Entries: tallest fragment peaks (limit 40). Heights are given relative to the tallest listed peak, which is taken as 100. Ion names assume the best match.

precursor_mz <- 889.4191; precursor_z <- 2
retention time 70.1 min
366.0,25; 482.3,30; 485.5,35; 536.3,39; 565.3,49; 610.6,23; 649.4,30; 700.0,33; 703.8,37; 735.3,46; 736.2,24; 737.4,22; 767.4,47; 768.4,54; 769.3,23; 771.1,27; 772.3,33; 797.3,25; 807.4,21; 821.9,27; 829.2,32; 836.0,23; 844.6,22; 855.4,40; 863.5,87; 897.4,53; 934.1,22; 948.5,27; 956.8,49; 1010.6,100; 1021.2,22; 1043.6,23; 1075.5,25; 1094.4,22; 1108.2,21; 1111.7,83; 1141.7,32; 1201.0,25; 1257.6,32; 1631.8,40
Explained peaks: 536.3 b5-H2O, 649.4 b6-H2O, 768.4 b7, 769.3 b7 isotope, 863.5 y7, 1010.6 y8, 1075.5 b9, 1111.7 y9, 1257.6 b11-H2O, 1631.8 b14
Putative IDs:
- (-17.03)-QPDETLTFC(+57.02)SLENLK - 0.90
Modifications: cyclisation to pyroglutamate on the N-terminus and carbamidomethylation on C9
Bonds covered: 5 of 14
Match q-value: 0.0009
Observed mass: 1776.824 Da

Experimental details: The sample derives from Trypanosoma cruzi Dm28c. Experimental condition: strain: Dm28c; genotype: wild type. Digestion: trypsin. Spectra from LTQ Orbitrap XL ETD. MS2 resolution: low (0.5 m/z tolerance).